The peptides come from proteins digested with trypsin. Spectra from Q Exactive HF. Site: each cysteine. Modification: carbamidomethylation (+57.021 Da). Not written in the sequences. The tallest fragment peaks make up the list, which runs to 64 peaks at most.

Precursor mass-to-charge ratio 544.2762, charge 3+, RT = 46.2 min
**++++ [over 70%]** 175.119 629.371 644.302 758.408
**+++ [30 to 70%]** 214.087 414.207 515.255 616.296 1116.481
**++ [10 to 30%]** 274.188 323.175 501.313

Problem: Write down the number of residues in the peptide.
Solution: 13 residues.

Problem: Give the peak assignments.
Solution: 629.371 -> y5, 644.302 -> b5, 758.408 -> y6, 175.119 -> y1, 515.255 -> b4, 414.207 -> b3, 274.188 -> y2, 501.313 -> y4

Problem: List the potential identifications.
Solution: RQETETQEQNLVR
Probability: 0.99

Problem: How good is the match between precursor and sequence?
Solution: Error in ppm: -0.2 (calculated m/z 544.2763).

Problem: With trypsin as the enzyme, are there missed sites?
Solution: 1, namely after R1.

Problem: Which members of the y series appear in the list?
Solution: y1, y2, y4, y5 and y6.